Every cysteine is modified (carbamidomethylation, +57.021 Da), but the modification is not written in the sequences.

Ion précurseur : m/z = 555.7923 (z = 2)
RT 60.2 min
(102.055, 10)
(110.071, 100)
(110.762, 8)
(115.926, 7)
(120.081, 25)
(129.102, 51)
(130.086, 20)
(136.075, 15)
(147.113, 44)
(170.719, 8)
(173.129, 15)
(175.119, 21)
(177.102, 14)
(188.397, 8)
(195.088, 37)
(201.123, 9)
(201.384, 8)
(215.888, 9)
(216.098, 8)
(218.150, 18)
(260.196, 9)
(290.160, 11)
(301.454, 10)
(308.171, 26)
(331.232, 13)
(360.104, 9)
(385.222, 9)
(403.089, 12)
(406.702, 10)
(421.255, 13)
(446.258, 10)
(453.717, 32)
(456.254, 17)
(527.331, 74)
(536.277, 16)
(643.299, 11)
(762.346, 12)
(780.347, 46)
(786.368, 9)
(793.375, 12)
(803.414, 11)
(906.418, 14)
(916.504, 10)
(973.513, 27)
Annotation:
  147.113 y1
  218.150 y2
  331.232 y3
  446.258 y4
  803.414 y7
  916.504 y8
  973.513 y9
  195.088 b2
  308.171 b3
  421.255 b4
  536.277 b5
  780.347 b7
  129.102 y1-H2O
  130.086 y1-NH3
  201.123 y2-NH3
  290.160 b3-H2O
  762.346 b7-H2O
  360.104 internal-DED
  102.055 imm E
  110.071 imm H
Assignment: HGIIDEDLAK
Assignment confidence: near certain
Modifications: none; Calculated mass: 1109.5717 Da; Precursor mass error: -1.5 ppm; Bonds covered: 9 of 9; Neutral mass: 1109.570 Da

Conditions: The material is from Sus scrofa domesticus. The digestion used trypsin. Acquisition: HCD on Q Exactive HF.